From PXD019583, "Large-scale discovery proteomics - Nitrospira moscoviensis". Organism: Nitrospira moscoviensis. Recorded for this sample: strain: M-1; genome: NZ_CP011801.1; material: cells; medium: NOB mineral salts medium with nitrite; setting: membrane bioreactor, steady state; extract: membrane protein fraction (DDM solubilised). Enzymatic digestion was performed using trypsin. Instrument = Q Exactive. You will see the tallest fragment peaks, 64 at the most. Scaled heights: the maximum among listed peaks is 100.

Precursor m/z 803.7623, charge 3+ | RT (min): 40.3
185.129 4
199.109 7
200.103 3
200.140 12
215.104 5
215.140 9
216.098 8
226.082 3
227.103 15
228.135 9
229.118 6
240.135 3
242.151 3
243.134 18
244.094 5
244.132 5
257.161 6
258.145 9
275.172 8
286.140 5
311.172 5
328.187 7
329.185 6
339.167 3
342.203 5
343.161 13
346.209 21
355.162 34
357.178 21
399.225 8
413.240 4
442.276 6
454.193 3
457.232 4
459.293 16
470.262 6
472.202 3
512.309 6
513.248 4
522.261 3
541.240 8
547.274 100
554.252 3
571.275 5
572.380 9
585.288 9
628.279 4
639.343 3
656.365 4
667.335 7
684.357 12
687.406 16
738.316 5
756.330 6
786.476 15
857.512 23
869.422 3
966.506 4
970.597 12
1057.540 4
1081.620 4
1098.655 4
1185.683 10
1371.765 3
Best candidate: LENIDVPEQWSQLAVDILAQK - firm
Modified residues: none; Error: +2.6 ppm; Matched intensity: 71%; Bond coverage: 16 of 20; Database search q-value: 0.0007; Species: Nitrospira moscoviensis
Fragment ions: 275.172 y2, 346.209 y3, 459.293 y4, 572.380 y5, 687.406 y6, 786.476 y7, 857.512 y8, 970.597 y9, 1098.655 y10, 1185.683 y11, 1371.765 y12, 243.134 b2, 357.178 b3, 470.262 b4, 585.288 b5, 684.357 b6, 257.161 y2-H2O, 258.145 y2-NH3, 1081.620 y10-NH3, 339.167 b3-H2O, 667.335 b6-NH3, 215.140 a2, 329.185 a3, 656.365 a6, 185.129 internal-LA, 199.109 internal-PE-CO, 200.103 internal-AQ, 200.140 internal-NI-CO, 215.104 internal-DV, 216.098 internal-SQ, 226.082 internal-EN-H2O, 227.103 internal-PE, 228.135 internal-NI, 229.118 internal-ID, 242.151 internal-QL, 244.094 internal-EN, 286.140 internal-AVD, 328.187 internal-IDV, 342.203 internal-DIL, 343.161 internal-NID, 355.162 internal-PEQ, 399.225 internal-LAVD, 413.240 internal-DILA, 472.202 internal-ENID, 541.240 internal-PEQW, 756.330 internal-PEQWSQ